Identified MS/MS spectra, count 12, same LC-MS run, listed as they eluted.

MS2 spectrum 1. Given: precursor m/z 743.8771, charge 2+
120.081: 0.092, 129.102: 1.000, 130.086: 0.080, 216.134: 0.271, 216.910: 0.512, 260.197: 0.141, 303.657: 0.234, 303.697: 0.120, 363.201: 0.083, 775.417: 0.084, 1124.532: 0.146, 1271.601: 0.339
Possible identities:
1. SKFGYELDATDLK (highly likely, 90%)
Molecular formula: C67H103N15O23
Calculated mass: 1485.7351 Da
Cleavages seen: 4 of 12
Source protein: Asparagine--tRNA ligase (asnS, Q8DTM2)
Measured neutral mass: 1485.740 Da
Order not fixed by the main ion series: S1-K2, G4-E6, L7-D11, L12-K13
Peak assignments: y2 at 260.197 | y7 at 775.417 | y10 at 1124.532 | y11 at 1271.601 | b2 at 216.134 | b3 at 363.201 | y1-18 at 129.102 | y1-17 at 130.086 | imm. F at 120.081

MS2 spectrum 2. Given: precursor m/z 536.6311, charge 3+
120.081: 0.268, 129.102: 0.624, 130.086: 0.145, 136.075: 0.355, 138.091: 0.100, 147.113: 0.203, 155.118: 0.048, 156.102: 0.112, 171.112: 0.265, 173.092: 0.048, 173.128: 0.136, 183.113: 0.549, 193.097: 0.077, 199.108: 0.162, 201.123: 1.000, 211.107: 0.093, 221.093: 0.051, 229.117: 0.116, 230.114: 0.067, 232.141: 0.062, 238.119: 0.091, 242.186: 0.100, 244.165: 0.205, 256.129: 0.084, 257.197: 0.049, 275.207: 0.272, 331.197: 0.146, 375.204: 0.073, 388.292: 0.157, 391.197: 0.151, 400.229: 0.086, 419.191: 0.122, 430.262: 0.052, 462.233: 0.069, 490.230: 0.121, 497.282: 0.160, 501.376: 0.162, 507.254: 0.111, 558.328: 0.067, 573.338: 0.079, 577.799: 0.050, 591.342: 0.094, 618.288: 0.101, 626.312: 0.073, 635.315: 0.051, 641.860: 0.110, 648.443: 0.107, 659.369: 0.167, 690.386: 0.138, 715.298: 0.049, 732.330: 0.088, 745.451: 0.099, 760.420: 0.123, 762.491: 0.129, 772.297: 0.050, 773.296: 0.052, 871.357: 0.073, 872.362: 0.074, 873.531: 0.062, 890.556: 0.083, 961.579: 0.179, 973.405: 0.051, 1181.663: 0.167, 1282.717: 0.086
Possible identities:
1. EVPTGYAQNFLIKK (almost certain, 99%)
Molecular formula: C75H118N18O21
Calculated mass: 1606.8719 Da
Cleavages seen: 11 of 13
Source protein: Large ribosomal subunit protein bL9 (rplI, A0AAX1K1Y9)
Measured neutral mass: 1606.871 Da
Order not fixed by the main ion series: E1-V2, G5-Y6
Peak assignments: y1 at 147.113 | y2 at 275.207 | y3 at 388.292 | y4 at 501.376 | y5 at 648.443 | y6 at 762.491 | y7 at 890.556 | y8 at 961.579 | y10 at 1181.663 | y10(2+) at 591.342 | y11 at 1282.717 | y11(2+) at 641.860 | y12(2+) at 690.386 | b2 at 229.117 | y1-18 at 129.102 | y1-17 at 130.086 | y2-18 at 257.197 | y6-17 at 745.451 | b2-18 at 211.107 | a2 at 201.123 | PT-28 internal at 171.112 | GY-28 internal at 193.097 | PT internal at 199.108 | GY internal at 221.093 | PTG-18 internal at 238.119 | PTG internal at 256.129 | NFL internal at 375.204 | PTGY internal at 419.191 | PTGYA internal at 490.230 | PTGYAQ internal at 618.288 | imm. F at 120.081 | imm. Y at 136.075
Likely also present: KLDFAHANDGISLTTQVSPK, charge 4, m/z 536.28; its peaks: b2 at 242.186 | y2 at 244.165 | y3 at 331.197 | y4 at 430.262 | y5 at 558.328 | y6 at 659.369 | y7 at 760.420

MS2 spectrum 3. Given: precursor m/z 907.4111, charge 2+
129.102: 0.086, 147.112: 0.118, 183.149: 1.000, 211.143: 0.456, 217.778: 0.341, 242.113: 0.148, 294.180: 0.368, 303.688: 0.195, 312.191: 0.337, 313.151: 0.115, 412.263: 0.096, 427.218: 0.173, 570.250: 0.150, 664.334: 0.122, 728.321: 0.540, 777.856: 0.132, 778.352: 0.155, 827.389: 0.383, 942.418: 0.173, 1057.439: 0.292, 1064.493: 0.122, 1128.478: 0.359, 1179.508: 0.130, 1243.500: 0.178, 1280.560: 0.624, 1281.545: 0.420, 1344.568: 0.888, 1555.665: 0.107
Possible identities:
1. ASTPITDADDVGTM[Oxidation]FEK (almost certain, 99%)
Molecular formula: C76H120N18O31S
Calculated mass: 1812.8088 Da
Cleavages seen: 10 of 16
Source protein: Methionyl-tRNA formyltransferase (fmt, Q8DVK4)
Measured neutral mass: 1812.808 Da
Order not fixed by the main ion series: A1-T3, P4-I5, G12-T13, M14-E16
Peak assignments: y1 at 147.112 | y4 at 570.250 | y6 at 728.321 | y7 at 827.389 | y8 at 942.418 | y9 at 1057.439 | y10 at 1128.478 | y11 at 1243.500 | y12 at 1344.568 | y14(2+) at 777.856 | y1-18 at 129.102 | y11-64 at 1179.508 | y12-64 at 1280.560 | b3-18 at 242.113 | PI-28 internal at 183.149 | PI internal at 211.143 | TPI-18 internal at 294.180 | TPI internal at 312.191 | PITD internal at 427.218 | y14(2+) M+1 at 778.352

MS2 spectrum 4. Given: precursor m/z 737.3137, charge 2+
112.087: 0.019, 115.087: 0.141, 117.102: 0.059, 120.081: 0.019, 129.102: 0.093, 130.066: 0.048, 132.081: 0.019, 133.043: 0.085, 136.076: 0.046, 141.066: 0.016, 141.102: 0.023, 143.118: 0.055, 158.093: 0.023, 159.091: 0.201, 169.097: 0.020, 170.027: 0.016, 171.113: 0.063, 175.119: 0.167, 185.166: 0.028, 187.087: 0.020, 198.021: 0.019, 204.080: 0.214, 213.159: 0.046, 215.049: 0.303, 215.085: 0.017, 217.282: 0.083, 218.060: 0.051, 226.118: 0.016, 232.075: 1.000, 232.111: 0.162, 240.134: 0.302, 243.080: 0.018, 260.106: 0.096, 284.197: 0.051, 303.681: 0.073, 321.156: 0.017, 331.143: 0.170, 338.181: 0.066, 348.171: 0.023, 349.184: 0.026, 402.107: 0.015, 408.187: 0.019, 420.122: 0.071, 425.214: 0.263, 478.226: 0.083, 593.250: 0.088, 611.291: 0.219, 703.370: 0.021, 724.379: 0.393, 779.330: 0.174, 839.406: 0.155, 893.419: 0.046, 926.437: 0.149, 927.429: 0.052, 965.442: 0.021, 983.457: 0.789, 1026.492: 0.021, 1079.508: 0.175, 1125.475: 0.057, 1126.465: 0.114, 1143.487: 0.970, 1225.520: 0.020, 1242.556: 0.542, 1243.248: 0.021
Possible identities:
1. AC[Carbamidomethyl]VC[Carbamidomethyl]GSDLWSYR (almost certain, 99%)
Molecular formula: C62H92N18O20S2
Calculated mass: 1472.6177 Da
Cleavages seen: 10 of 11
Source protein: Zinc-dependent alcohol dehydrogenase family protein (IGS65_009140, A0AAX1K303)
Measured neutral mass: 1472.613 Da
Order not fixed by the main ion series: A1-C2
Peak assignments: y1 at 175.119 | y2 at 338.181 | y3 at 425.214 | y4 at 611.291 | y5 at 724.379 | y6 at 839.406 | y7 at 926.437 | y8 at 983.457 | y9 at 1143.487 | y10 at 1242.556 | b2 at 232.075 | b3 at 331.143 | y1-17 at 158.093 | y2-17 at 321.156 | y3-17 at 408.187 | y8-18 at 965.442 | y9-18 at 1125.475 | y9-17 at 1126.465 | y10-17 at 1225.520 | a2 at 204.080 | C[Carbamidomethyl]G internal at 218.060 | C[Carbamidomethyl]V-28 internal at 232.111 | C[Carbamidomethyl]V internal at 260.106 | imm. R-17 at 112.087 | imm. C(cam) at 133.043 | imm. Y at 136.076 | imm. W at 159.091

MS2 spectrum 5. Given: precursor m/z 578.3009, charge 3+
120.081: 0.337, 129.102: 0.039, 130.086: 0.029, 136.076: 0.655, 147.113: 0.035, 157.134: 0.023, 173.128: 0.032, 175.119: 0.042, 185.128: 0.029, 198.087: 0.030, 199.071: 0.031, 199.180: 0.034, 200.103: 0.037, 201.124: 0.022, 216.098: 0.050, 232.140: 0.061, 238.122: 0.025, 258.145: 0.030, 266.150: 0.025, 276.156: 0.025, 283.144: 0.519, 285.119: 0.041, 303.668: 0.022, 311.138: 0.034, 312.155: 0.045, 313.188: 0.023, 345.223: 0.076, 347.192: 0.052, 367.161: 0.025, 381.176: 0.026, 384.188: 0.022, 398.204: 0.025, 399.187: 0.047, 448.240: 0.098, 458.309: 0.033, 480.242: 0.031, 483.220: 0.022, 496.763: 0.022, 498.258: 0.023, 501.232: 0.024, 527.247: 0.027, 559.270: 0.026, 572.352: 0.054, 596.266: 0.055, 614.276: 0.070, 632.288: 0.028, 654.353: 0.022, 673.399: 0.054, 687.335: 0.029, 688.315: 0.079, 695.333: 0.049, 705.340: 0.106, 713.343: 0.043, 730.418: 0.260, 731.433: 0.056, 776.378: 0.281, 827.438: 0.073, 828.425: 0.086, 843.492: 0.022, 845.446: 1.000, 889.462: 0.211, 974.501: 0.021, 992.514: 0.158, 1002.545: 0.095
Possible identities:
1. ESLSQSVILAQETAEK (almost certain, 99%)
Molecular formula: C73H125N19O29
Calculated mass: 1731.8891 Da
Cleavages seen: 9 of 15
Source protein: DivIVA domain-containing protein (IGS65_005155, A0AAX1K0I7)
Measured neutral mass: 1731.881 Da
Order not fixed by the main ion series: E1-S6, Q11-E12
Peak assignments: y1 at 147.113 | y2 at 276.156 | y3 at 347.192 | y4 at 448.240 | y6 at 705.340 | y7 at 776.378 | y8 at 889.462 | y9 at 1002.545 | b6 at 632.288 | y1-18 at 129.102 | y1-17 at 130.086 | y2-18 at 258.145 | y5-18 at 559.270 | y6-18 at 687.335 | y6-17 at 688.315 | b2-18 at 199.071 | b3-18 at 312.155 | b4-18 at 399.187 | b5-18 at 527.247 | b6-18 at 614.276 | b7-18 at 713.343 | LAQ internal at 313.188

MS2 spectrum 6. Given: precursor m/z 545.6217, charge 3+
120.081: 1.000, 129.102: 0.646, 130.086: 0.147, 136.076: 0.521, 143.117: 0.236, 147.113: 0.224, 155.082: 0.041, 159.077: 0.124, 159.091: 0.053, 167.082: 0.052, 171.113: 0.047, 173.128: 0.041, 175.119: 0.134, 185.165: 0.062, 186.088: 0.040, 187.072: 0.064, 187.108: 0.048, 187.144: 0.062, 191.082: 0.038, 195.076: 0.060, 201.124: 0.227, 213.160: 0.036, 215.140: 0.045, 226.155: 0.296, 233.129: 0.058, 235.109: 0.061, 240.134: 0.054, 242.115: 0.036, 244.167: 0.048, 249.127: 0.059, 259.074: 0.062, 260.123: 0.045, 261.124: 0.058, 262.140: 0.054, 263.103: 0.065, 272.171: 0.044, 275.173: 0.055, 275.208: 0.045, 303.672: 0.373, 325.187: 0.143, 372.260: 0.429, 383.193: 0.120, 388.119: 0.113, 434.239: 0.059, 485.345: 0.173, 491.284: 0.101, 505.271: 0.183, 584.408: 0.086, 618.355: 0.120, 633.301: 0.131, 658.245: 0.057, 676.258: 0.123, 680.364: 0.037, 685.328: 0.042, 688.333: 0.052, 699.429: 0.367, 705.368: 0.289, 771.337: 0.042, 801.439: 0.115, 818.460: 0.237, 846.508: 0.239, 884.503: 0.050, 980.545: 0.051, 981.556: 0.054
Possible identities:
1. QM[Oxidation]EVDGIFDVLPKK (almost certain, 99%)
Molecular formula: C73H119N17O23S
Calculated mass: 1633.8385 Da
Cleavages seen: 7 of 13
Source protein: Small ribosomal subunit protein uS2 (rpsB, Q8DS11)
Measured neutral mass: 1633.843 Da
Order not fixed by the main ion series: Q1-G6, F8-D9
Peak assignments: y1 at 147.113 | y2 at 275.208 | y3 at 372.260 | y4 at 485.345 | y5 at 584.408 | y7 at 846.508 | b6 at 676.258 | y1-18 at 129.102 | y1-17 at 130.086 | b2-17 at 259.074 | b3-17 at 388.119 | b6-18 at 658.245 | b7-18 at 771.337 | imm. F at 120.081

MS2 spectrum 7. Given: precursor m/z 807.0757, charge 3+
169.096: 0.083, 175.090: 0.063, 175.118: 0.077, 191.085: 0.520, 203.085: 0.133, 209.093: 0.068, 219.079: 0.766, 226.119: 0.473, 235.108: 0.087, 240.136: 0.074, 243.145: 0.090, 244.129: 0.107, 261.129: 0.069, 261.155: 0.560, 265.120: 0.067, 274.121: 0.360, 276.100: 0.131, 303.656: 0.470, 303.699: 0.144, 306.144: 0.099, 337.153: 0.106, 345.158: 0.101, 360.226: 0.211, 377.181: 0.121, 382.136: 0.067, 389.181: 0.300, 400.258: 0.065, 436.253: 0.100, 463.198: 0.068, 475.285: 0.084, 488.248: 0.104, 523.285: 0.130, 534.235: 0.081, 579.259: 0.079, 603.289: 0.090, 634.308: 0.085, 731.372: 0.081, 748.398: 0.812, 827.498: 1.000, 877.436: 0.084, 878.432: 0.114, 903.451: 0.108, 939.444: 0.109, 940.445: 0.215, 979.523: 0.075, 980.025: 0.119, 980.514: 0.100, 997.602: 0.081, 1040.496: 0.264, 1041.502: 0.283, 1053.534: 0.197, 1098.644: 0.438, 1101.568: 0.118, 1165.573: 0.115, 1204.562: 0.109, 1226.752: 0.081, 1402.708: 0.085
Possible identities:
1. M[Oxidation]AGWGEDTSEIKTGIPAALTLNK (highly likely, 90%)
Molecular formula: C105H171N27O36S
Calculated mass: 2418.2101 Da
Cleavages seen: 9 of 22
Source protein: RIP metalloprotease (IGS65_009450, A0AAX1K2A9)
Measured neutral mass: 2418.205 Da
Order not fixed by the main ion series: M1-A2, G5-I11, G14-I15, P16-L19, T20-L21, N22-K23
Peak assignments: y2 at 261.155 | y4 at 475.285 | y8 at 827.498 | y10 at 997.602 | y11 at 1098.644 | y12 at 1226.752 | y19(2+) at 979.523 | b2 at 219.079 | b3 at 276.100 | y2-18 at 243.145 | y2-17 at 244.129 | a2 at 191.085 | PAA internal at 240.136 | IKTG internal at 400.258 | y19(2+) M+1 at 980.025

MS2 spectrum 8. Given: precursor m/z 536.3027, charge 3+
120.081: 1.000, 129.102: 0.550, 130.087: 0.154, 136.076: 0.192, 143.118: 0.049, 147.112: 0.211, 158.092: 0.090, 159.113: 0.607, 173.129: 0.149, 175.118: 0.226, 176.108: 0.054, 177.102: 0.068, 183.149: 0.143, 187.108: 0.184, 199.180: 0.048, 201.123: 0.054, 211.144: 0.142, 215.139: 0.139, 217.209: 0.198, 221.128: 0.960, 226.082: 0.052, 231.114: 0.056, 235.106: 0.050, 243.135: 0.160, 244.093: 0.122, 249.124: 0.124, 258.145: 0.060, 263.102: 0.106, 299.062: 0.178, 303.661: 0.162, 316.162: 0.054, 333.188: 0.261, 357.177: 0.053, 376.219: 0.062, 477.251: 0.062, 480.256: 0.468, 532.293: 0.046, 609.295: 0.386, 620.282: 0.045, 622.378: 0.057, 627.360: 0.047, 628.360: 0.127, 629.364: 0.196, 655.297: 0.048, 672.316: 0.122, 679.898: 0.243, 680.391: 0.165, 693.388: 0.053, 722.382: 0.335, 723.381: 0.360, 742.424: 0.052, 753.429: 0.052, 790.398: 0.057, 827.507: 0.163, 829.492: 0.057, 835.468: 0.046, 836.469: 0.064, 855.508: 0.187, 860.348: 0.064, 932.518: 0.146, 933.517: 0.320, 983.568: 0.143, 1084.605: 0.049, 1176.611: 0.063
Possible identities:
1. TFDFIRPLLQTQK (almost certain, 99%)
Molecular formula: C75H119N19O20
Calculated mass: 1605.8879 Da
Cleavages seen: 6 of 12
Source protein: Adenosine deaminase (add, Q8DTN8)
Measured neutral mass: 1605.886 Da
Order not fixed by the main ion series: F4-R6, P7-Q10, T11-Q12
Peak assignments: y1 at 147.112 | y3 at 376.219 | y7 at 827.507 | y10(2+) at 622.378 | y11(2+) at 679.898 | y12(2+) at 753.429 | b2 at 249.124 | y1-18 at 129.102 | y1-17 at 130.087 | y2-17 at 258.145 | b2-18 at 231.114 | b12-17(2+) at 722.382 | a2 at 221.128 | DFIR internal at 532.293 | imm. F at 120.081

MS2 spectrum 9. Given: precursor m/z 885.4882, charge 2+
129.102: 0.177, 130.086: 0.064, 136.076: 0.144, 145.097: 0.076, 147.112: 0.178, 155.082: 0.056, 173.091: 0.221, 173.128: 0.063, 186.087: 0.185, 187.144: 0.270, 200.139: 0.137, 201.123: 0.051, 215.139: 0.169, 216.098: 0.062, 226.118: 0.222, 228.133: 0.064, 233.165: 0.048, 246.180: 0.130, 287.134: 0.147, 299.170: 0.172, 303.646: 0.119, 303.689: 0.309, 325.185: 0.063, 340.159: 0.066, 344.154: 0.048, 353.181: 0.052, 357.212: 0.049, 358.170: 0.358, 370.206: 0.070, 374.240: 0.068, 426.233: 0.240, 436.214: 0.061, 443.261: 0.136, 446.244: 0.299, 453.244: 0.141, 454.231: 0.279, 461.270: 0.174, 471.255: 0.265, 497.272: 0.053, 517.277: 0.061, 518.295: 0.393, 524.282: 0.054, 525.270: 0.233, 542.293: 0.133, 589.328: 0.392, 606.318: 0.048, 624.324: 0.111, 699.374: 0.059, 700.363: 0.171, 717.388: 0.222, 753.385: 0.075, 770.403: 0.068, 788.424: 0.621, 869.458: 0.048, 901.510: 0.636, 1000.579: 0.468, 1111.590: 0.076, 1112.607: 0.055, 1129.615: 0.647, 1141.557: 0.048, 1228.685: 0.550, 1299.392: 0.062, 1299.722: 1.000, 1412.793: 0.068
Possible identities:
1. ATANIAVEVLAQAGSQVK (almost certain, 99%)
Molecular formula: C76H132N22O26
Calculated mass: 1768.9683 Da
Cleavages seen: 15 of 17
Source protein: Fe-S cluster assembly protein SufD (sufD, A0AAX1K0Z8)
Measured neutral mass: 1768.962 Da
Order not fixed by the main ion series: A1-T2, A3-N4
Peak assignments: y1 at 147.112 | y2 at 246.180 | y3 at 374.240 | y4 at 461.270 | y5 at 518.295 | y6 at 589.328 | y7 at 717.388 | y8 at 788.424 | y9 at 901.510 | y10 at 1000.579 | y11 at 1129.615 | y12 at 1228.685 | y13 at 1299.722 | y14 at 1412.793 | b2 at 173.091 | b4 at 358.170 | b5 at 471.255 | b6 at 542.293 | b8 at 770.403 | b9 at 869.458 | y1-18 at 129.102 | y1-17 at 130.086 | y3-17 at 357.212 | y4-18 at 443.261 | y7-18 at 699.374 | y7-17 at 700.363 | y11-17 at 1112.607 | b2-18 at 155.082 | b3-18 at 226.118 | b4-18 at 340.159 | b5-18 at 453.244 | b5-17 at 454.231 | b6-18 at 524.282 | b6-17 at 525.270 | b7-17 at 624.324 | b8-17 at 753.385 | a2 at 145.097 | AN internal at 186.087 | NI-28 internal at 200.139 | SQ internal at 216.098 | NI internal at 228.133 | TAN internal at 287.134 | ANI internal at 299.170 | QAGS internal at 344.154 | ANIA internal at 370.206

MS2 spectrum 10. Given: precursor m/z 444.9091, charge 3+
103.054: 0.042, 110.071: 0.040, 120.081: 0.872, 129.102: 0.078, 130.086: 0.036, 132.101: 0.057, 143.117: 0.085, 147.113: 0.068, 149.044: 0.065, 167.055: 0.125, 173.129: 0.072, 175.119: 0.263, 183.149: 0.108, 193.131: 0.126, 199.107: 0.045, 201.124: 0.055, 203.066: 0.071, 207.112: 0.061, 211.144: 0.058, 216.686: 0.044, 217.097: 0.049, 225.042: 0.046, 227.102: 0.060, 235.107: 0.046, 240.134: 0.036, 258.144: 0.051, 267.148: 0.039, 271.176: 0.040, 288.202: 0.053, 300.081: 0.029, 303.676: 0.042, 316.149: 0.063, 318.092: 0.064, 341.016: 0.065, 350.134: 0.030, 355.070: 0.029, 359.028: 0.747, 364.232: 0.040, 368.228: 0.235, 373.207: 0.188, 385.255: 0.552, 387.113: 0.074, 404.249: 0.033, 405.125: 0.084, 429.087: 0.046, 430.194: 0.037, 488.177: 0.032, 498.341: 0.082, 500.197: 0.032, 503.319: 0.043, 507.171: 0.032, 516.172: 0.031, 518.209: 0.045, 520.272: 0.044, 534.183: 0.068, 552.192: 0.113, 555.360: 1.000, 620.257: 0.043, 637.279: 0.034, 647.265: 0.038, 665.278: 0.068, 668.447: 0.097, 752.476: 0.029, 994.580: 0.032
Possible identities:
1. FSDSDLIGLPIR (almost certain, 99%)
Molecular formula: C60H97N15O19
Calculated mass: 1331.7085 Da
Cleavages seen: 9 of 11
Source protein: Proline--tRNA ligase (proS, Q8DSJ9)
Measured neutral mass: 1331.705 Da
Order not fixed by the main ion series: F1-S2, S4-D5
Peak assignments: y1 at 175.119 | y2 at 288.202 | y3 at 385.255 | y3(2+) at 193.131 | y4 at 498.341 | y5 at 555.360 | y6 at 668.447 | b2 at 235.107 | b3 at 350.134 | b5 at 552.192 | b6 at 665.278 | y2-17 at 271.176 | y3-17 at 368.228 | b2-18 at 217.097 | b5-18 at 534.183 | b6-18 at 647.265 | a2 at 207.112 | a6 at 637.279 | LP-28 internal at 183.149 | SD internal at 203.066 | LP internal at 211.144 | DSD-18 internal at 300.081 | SDL internal at 316.149 | DSD internal at 318.092 | SDSD internal at 405.125 | imm. F at 120.081

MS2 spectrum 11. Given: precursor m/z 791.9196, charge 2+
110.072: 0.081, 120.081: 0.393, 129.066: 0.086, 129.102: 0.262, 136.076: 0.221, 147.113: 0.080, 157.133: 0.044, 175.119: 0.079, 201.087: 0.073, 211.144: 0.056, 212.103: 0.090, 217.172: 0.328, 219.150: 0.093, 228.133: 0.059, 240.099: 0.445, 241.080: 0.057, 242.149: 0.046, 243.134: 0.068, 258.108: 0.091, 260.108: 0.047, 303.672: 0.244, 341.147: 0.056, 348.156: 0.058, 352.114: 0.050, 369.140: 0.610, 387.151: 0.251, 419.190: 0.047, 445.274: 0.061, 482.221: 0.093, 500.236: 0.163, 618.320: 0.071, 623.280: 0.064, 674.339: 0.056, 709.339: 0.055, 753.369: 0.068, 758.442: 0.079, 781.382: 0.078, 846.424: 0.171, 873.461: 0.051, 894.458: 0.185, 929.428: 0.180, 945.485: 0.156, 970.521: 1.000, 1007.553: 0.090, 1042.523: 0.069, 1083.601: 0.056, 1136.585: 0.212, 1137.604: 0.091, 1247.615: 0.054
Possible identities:
1. EQELIPDALENLAK (almost certain, 99%)
Molecular formula: C69H115N17O25
Calculated mass: 1581.8250 Da
Cleavages seen: 8 of 13
Source protein: DNA mismatch repair protein MutL (mutL, Q8DRX0)
Measured neutral mass: 1581.825 Da
Order not fixed by the main ion series: E1-Q2, A8-E10, N11-A13
Peak assignments: y1 at 147.113 | y4 at 445.274 | y7 at 758.442 | y8 at 873.461 | y9 at 970.521 | y10 at 1083.601 | b2 at 258.108 | b3 at 387.151 | b4 at 500.236 | y1-18 at 129.102 | b2-18 at 240.099 | b2-17 at 241.080 | b3-18 at 369.140 | b4-18 at 482.221 | IP internal at 211.144 | NL internal at 228.133 | EL internal at 243.134

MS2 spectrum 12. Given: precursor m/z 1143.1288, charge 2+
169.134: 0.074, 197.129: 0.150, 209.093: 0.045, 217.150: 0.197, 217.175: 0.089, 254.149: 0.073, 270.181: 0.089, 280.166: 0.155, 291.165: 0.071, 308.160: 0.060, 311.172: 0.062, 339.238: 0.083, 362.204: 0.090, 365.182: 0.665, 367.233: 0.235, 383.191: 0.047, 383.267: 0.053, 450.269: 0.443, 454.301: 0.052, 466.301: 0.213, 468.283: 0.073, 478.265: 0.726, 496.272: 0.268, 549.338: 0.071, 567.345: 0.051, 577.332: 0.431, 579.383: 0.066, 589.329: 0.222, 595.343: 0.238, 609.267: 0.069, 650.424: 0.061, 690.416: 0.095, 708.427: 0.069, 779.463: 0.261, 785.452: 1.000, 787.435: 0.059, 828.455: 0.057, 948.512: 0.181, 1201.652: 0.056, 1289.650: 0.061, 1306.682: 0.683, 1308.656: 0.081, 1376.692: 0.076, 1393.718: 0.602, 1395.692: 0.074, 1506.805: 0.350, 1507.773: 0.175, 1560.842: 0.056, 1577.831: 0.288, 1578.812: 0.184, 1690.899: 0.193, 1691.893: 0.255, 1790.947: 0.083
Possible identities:
1. EPVGLVLAISPFNYPVNLAGSK (almost certain, 99%)
Molecular formula: C107H169N25O30
Calculated mass: 2284.2467 Da
Cleavages seen: 12 of 21
Source protein: NADP-dependent glyceraldehyde-3-phosphate dehydrogenase (gapN, Q59931)
Measured neutral mass: 2284.243 Da
Order not fixed by the main ion series: E1-G4, P11-N13, P15-V16, N17-L18, G20-K22
Peak assignments: y3 at 291.165 | y4 at 362.204 | y6 at 589.329 | y8 at 785.452 | y9 at 948.512 | y12 at 1306.682 | y13 at 1393.718 | y14 at 1506.805 | y15 at 1577.831 | y16 at 1690.899 | b4 at 383.191 | b5 at 496.272 | b6 at 595.343 | b7 at 708.427 | b8 at 779.463 | y12-17 at 1289.650 | y13-17 at 1376.692 | b2-18 at 209.093 | b3-18 at 308.160 | b4-18 at 365.182 | b5-18 at 478.265 | b6-18 at 577.332 | b7-18 at 690.416 | a5 at 468.283 | a6 at 567.345 | PV-28 internal at 169.134 | PV internal at 197.129 | PVG internal at 254.149 | VGL internal at 270.181 | PVN internal at 311.172 | PVGL internal at 367.233 | GLVL internal at 383.267 | PVGLV internal at 466.301 | PVGLVL internal at 579.383 | y16 M+1 at 1691.893

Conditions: organism=Streptococcus mutans serotype C. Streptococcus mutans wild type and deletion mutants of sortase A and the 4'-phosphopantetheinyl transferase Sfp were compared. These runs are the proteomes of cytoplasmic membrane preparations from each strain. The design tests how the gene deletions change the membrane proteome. Sample conditions: material: cytoplasmic membrane; medium: Terleckyj defined medium; genotype: wild type. Cleavage enzyme: trypsin. Acquired on Q Exactive HF.